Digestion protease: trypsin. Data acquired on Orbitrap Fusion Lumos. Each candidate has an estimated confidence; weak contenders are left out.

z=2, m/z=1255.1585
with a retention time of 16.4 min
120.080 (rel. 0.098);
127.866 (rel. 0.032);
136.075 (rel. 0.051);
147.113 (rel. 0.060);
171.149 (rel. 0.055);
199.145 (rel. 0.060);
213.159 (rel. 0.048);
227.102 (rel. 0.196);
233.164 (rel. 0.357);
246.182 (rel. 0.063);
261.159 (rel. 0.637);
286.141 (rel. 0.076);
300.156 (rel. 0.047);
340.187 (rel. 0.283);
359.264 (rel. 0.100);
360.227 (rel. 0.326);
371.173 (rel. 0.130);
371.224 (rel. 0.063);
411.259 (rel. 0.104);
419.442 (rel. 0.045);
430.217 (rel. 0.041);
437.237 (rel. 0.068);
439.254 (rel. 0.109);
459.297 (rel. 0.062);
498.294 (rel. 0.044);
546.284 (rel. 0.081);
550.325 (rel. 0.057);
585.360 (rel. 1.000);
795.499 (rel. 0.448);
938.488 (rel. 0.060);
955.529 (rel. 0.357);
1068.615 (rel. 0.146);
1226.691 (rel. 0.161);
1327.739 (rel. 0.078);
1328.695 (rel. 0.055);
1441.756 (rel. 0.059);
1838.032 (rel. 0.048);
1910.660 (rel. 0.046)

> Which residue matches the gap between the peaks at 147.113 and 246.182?
The gap is 99.069, which matches valine (V), residue mass 99.068.

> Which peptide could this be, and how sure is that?
FIVVEGLYM(ox)NTGTIC(cam)PLPELVK (prob. 0.99)

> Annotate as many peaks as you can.
120.080,immonium F
136.075,immonium Y
147.113,y1
171.149,int. VV-CO
199.145,int. VV
213.159,int. IV
227.102,int. PE
233.164,a2
246.182,y2
261.159,b2
286.141,int. VEG
300.156,int. EGL
340.187,int. LPE
359.264,y3
360.227,b3
371.173,int. IC(cam)P
437.237,int. PLPE
439.254,int. PELV
459.297,b4
550.325,int. PLPEL
585.360,y5
795.499,y7
938.488,y8-NH3
955.529,y8
1068.615,y9
1226.691,y11
1327.739,y12
1441.756,y13

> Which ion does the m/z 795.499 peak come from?
The identity of the m/z 795.499 peak is y7: the last 7 residues (PLPELVK), charge 1+.

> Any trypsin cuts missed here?
Zero.

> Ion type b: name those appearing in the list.
b2, b3 and b4.